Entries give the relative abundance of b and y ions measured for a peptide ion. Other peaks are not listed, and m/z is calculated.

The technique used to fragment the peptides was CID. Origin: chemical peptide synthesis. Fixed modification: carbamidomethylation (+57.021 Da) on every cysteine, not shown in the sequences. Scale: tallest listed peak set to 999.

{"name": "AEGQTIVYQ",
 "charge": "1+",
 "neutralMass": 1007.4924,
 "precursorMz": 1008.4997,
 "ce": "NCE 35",
 "ions": [[310.140, 81, "y2"], [386.167, 175, "b4"], [600.299, 486, "b6"], [623.340, 67, "y5"], [699.367, 999, "b7"], [751.398, 54, "y6"], [808.420, 216, "y7"], [862.430, 959, "b8"], [937.463, 40, "y8"]]}

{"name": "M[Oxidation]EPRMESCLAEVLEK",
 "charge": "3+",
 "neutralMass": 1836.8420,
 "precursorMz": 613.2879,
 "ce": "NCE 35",
 "ions": [[195.123, 30, "y3(2+)"], [276.155, 30, "y2"], [277.085, 60, "b2"], [344.697, 10, "y6(2+)"], [389.239, 40, "y3"], [395.665, 50, "b6(2+)"], [401.239, 40, "y7(2+)"], [439.181, 30, "b7(2+)"], [481.255, 60, "y8(2+)"], [488.308, 90, "y4"], [519.196, 170, "b8(2+)"], [524.771, 40, "y9(2+)"], [530.239, 80, "b4"], [575.738, 240, "b9(2+)"], [589.292, 20, "y10(2+)"], [617.350, 10, "y5"], [675.778, 90, "b11(2+)"], [688.388, 450, "y6"], [725.312, 60, "b12(2+)"], [732.863, 20, "y12(2+)"], [781.389, 999, "y13(2+)"], [790.322, 50, "b6"], [801.472, 170, "y7"], [845.911, 60, "y14(2+)"], [877.354, 40, "b7"], [961.502, 30, "y8"], [1037.385, 40, "b8"], [1048.534, 30, "y9"], [1150.469, 10, "b9"]]}

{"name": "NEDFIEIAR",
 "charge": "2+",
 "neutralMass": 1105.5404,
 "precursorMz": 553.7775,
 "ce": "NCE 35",
 "ions": [[175.119, 80, "y1"], [244.093, 430, "b2"], [244.645, 70, "y4(2+)"], [246.156, 160, "y2"], [301.187, 30, "y5(2+)"], [359.120, 370, "b3"], [374.721, 30, "y6(2+)"], [432.235, 30, "y7(2+)"], [488.283, 679, "y4"], [496.756, 200, "y8(2+)"], [506.188, 260, "b4"], [601.367, 500, "y5"], [619.272, 250, "b5"], [748.315, 519, "b6"], [861.399, 150, "b7"], [863.462, 999, "y7"], [932.436, 80, "b8"], [992.505, 30, "y8"]]}

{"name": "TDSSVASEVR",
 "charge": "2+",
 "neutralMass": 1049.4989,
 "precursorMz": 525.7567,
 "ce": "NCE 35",
 "ions": [[175.119, 40, "y1"], [217.082, 140, "b2"], [274.187, 90, "y2"], [304.114, 50, "b3"], [374.203, 10, "y7(2+)"], [391.146, 30, "b4"], [403.230, 90, "y3"], [417.719, 40, "y8(2+)"], [490.262, 490, "y4"], [561.299, 999, "y5"], [648.284, 20, "b7"], [660.367, 220, "y6"], [747.400, 130, "y7"], [777.326, 40, "b8"], [834.432, 400, "y8"], [876.395, 40, "b9"]]}

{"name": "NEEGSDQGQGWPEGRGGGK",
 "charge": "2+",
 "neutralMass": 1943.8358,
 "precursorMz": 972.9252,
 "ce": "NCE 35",
 "ions": [[318.177, 20, "y4"], [373.135, 30, "b3"], [430.157, 20, "b4"], [474.278, 10, "y5"], [500.752, 30, "y10(2+)"], [531.300, 220, "y6"], [632.216, 110, "b6"], [657.321, 180, "y13(2+)"], [660.342, 30, "y7"], [714.834, 40, "y14(2+)"], [757.395, 999, "y8"], [758.350, 360, "y15(2+)"], [760.274, 30, "b7"], [786.861, 260, "y16(2+)"], [817.296, 30, "b8"], [842.851, 100, "b16(2+)"], [851.382, 210, "y17(2+)"], [871.362, 20, "b17(2+)"], [899.872, 20, "b18(2+)"], [915.904, 40, "y18(2+)"], [943.474, 140, "y9"], [945.354, 90, "b9"], [1000.496, 240, "y10"], [1002.376, 20, "b10"], [1128.554, 30, "y11"], [1185.576, 170, "y12"], [1188.455, 110, "b11"], [1313.635, 410, "y13"], [1414.551, 50, "b13"], [1428.661, 50, "y14"], [1515.693, 20, "y15"], [1572.715, 40, "y16"], [1627.673, 30, "b15"], [1684.695, 20, "b16"]]}

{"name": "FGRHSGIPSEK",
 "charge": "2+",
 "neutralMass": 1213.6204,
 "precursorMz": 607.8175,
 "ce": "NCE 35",
 "ions": [[276.155, 30, "y2"], [361.198, 40, "b3"], [363.187, 40, "y3"], [378.201, 20, "b7(2+)"], [426.727, 30, "b8(2+)"], [460.240, 569, "y4"], [470.243, 20, "b9(2+)"], [498.257, 30, "b4"], [505.773, 20, "y9(2+)"], [534.283, 150, "y10(2+)"], [573.324, 30, "y5"], [585.289, 180, "b5"], [630.346, 20, "y6"], [642.311, 40, "b6"], [717.378, 40, "y7"], [755.395, 999, "b7"], [852.448, 20, "b8"], [854.437, 60, "y8"], [939.480, 50, "b9"], [1067.559, 10, "y10"], [1068.522, 130, "b10"]]}

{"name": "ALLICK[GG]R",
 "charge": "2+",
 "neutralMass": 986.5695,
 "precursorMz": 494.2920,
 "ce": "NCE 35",
 "ions": [[175.119, 30, "y1"], [185.128, 220, "b2"], [298.213, 480, "b3"], [345.689, 110, "y4(2+)"], [402.231, 979, "y5(2+)"], [407.236, 30, "b6(2+)"], [411.297, 190, "b4"], [417.257, 210, "y2"], [458.773, 120, "y6(2+)"], [571.327, 60, "b5"], [577.287, 999, "y3"], [690.372, 709, "y4"], [803.456, 280, "y5"], [813.465, 40, "b6"]]}

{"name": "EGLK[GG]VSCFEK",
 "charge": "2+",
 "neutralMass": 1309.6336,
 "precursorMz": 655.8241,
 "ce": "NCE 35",
 "ions": [[276.155, 40, "y2"], [423.224, 90, "y3"], [506.250, 300, "y7(2+)"], [518.250, 130, "b8(2+)"], [542.293, 90, "b4"], [562.792, 190, "y8(2+)"], [583.254, 190, "y4"], [591.303, 90, "y9(2+)"], [641.362, 100, "b5"], [670.286, 999, "y5"], [728.394, 30, "b6"], [769.355, 679, "y6"], [888.424, 20, "b7"], [1011.493, 90, "y7"], [1035.493, 10, "b8"], [1164.535, 50, "b9"]]}

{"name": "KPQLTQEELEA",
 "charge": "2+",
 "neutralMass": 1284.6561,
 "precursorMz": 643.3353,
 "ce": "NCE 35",
 "ions": [[219.098, 50, "y2"], [226.155, 30, "b2"], [332.182, 50, "y3"], [354.214, 40, "b3"], [413.227, 10, "b7(2+)"], [461.224, 30, "y4"], [467.298, 130, "b4"], [477.748, 70, "b8(2+)"], [534.290, 340, "b9(2+)"], [568.345, 110, "b5"], [590.267, 410, "y5"], [598.812, 999, "b10(2+)"], [696.404, 60, "b6"], [718.325, 30, "y6"], [819.373, 40, "y7"], [825.446, 90, "b7"], [932.457, 20, "y8"], [954.489, 310, "b8"], [1060.516, 30, "y9"], [1067.573, 579, "b9"], [1157.568, 40, "y10"]]}